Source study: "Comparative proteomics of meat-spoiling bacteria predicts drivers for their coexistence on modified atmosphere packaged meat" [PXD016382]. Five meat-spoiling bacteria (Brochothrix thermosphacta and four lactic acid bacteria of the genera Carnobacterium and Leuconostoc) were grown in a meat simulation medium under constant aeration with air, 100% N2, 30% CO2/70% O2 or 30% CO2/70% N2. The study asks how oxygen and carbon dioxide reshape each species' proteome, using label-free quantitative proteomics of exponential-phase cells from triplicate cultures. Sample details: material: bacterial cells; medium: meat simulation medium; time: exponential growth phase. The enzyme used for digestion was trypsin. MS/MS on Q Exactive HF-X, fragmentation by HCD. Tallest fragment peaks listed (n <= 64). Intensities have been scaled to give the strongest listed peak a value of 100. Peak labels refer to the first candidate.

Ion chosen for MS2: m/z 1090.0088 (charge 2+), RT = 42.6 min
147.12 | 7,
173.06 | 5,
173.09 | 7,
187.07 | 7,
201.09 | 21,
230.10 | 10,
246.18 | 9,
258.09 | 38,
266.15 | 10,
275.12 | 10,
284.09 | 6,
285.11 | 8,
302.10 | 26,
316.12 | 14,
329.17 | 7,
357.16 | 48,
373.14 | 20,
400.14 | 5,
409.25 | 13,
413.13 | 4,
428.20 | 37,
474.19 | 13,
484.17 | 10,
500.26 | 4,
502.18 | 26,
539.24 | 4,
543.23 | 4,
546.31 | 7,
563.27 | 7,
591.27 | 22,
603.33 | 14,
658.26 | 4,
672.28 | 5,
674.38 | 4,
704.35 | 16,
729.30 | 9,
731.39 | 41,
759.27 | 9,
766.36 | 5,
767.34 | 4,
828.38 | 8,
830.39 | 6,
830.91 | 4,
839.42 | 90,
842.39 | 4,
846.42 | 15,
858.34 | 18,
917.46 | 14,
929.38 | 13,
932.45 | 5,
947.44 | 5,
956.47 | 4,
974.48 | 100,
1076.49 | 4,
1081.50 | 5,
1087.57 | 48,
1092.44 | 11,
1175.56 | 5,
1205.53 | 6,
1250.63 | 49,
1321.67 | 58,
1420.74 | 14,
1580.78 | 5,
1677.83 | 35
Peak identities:
ion	m/z
y10	974.48
y16 2+	839.42
y13	1321.67
y12	1250.63
PC[+57.0215]V internal	357.16
y11	1087.57
y7	731.39
PC[+57.0215] internal	258.09
PC[+57.0215]VA internal	428.20
y16	1677.83
EDG internal	302.10
b5	502.18
PC[+57.0215]VAY internal	591.27
b2	201.09
b4	373.14
b8	858.34
PC[+57.0215]VAYI internal	704.35
y8	846.42
b3	316.12
y5	603.33
y14	1420.74
y9	917.46
a5	474.19
y3	409.25
b9	929.38
b10	1092.44
PC[+57.0215]-CO internal	230.10
b5-H2O	484.17
b7	759.27
y2	246.18
y4	546.31
y1	147.12
a2	173.09
GE internal	187.07
EDG-H2O internal	284.09
b11	1205.53
y15	1580.78
precursor-NH3 2+	1081.50
DG internal	173.06
y18 2+	932.45
y6	674.38
y10-H2O	956.47
y16-NH3 2+	830.91
Peptide: AEDGEPC[+57.0215]VAYIGADGAGHYVK (confidence 0.99)
PTMs: carbamidomethylation on C7
Formula: C94H139N25O33S
Theoretical neutral mass: 2177.9688 Da
Mass error: +15.7 ppm
Matched intensity: 88%
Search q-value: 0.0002
Stretches of unproven order: A1-E2